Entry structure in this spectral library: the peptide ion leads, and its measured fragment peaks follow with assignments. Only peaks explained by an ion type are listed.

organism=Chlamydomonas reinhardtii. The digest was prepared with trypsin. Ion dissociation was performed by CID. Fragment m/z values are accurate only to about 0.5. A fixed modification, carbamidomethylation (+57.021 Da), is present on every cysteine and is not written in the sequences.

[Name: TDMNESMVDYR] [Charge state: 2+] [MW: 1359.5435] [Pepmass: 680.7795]
[338.3, 56] (y2)
[453.3, 53] (y3)
[454.2, 10] (y3 13C)
[462.3, 9] (b4)
[552.4, 46] (y4)
[553.3, 10] (y4 13C)
[573.0, 49] (y9 2+)
[574.3, 22] (b5-NH3)
[591.3, 33] (b5)
[660.4, 8] (b6-H2O)
[661.2, 9] (b6-NH3)
[671.6, 54] (p-H2O 2+)
[770.4, 100] (y6)
[771.4, 30] (y6 13C)
[791.3, 8] (b7-H2O)
[792.3, 15] (b7-NH3)
[809.4, 15] (b7)
[890.4, 8] (b8-H2O)
[891.4, 20] (b8-NH3)
[899.4, 40] (y7)
[900.5, 12] (y7 13C)
[908.4, 22] (b8)
[909.3, 9] (b8 13C)
[1006.3, 8] (b9-NH3)
[1013.4, 42] (y8)
[1014.4, 18] (y8 13C)
[1023.4, 21] (b9)
[1024.4, 11] (b9 13C)
[1144.5, 17] (y9)
[1145.5, 11] (y9 13C)
$$$$
Estimated probability: 0.99

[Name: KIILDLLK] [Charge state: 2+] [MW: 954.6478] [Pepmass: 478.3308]
[373.5, 26] (y3)
[374.5, 5] (y3 13C)
[488.4, 5] (y4)
[566.4, 7] (b5-NH3)
[583.4, 18] (b5)
[601.4, 20] (y5)
[602.5, 6] (y5 13C)
[679.4, 3] (b6-NH3)
[714.5, 100] (y6)
[715.5, 40] (y6 13C)
[809.5, 14] (b7)
[827.6, 79] (y7)
[828.5, 46] (y7 13C)
$$$$
Estimated probability: 0.99

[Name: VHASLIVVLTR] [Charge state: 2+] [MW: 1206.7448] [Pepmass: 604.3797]
[220.1, 5] (b2-NH3)
[237.1, 27] (b2)
[308.2, 15] (b3)
[389.3, 5] (y3)
[395.2, 4] (b4)
[488.3, 10] (y4)
[490.3, 9] (b5-H2O)
[508.3, 14] (b5)
[555.0, 50] (y10 2+)
[595.1, 43] (p-H2O 2+)
[621.3, 12] (b6)
[700.5, 27] (y6)
[701.5, 8] (y6 13C)
[720.5, 9] (b7)
[813.5, 12] (y7)
[814.4, 6] (y7 13C)
[819.6, 11] (b8)
[900.6, 33] (y8)
[901.6, 13] (y8 13C)
[932.5, 8] (b9)
[971.6, 100] (y9)
[972.6, 44] (y9 13C)
$$$$
Estimated probability: 0.99

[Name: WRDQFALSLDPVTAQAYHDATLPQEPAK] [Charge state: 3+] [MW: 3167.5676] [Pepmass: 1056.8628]
[603.9, 6] (y11 2+)
[669.4, 52] (y6)
[670.4, 10] (y6 13C)
[782.4, 9] (y7)
[883.6, 9] (y8)
[900.6, 6] (b16 2+)
[917.5, 12] (b7)
[954.6, 19] (y9)
[955.5, 8] (y9 13C)
[969.3, 64] (y18 2+)
[1026.7, 12] (y19 2+)
[1069.6, 14] (y10)
[1070.6, 6] (y10 13C)
[1108.3, 27] (b19 2+)
[1117.7, 11] (b9 or y21-H2O 2+)
[1126.9, 6] (y21 2+)
[1143.9, 14] (b20 2+)
[1185.4, 30] (b21-H2O 2+)
[1194.3, 21] (b21 2+)
[1206.7, 26] (y11)
[1207.6, 15] (y11 13C)
[1214.6, 6] (b10-H2O)
[1232.7, 100] (b10)
[1233.7, 49] (b10 13C)
[1241.9, 42] (b22-H2O 2+)
[1250.9, 76] (b22 2+)
[1363.4, 11] (b24 2+)
[1369.7, 19] (y12)
[1370.7, 13] (y12 13C)
[1414.0, 12] (y26 2+)
[1418.9, 8] (b25-H2O 2+)
[1428.0, 50] (b25 2+)
[1440.7, 15] (y13)
[1441.8, 10] (y13 13C)
[1511.9, 9] (b27 2+ or b13-H2O)
[1622.9, 6] (y15-NH3)
[1963.0, 8] (b17)
[1964.0, 7] (b17 13C)
$$$$
Estimated probability: 0.99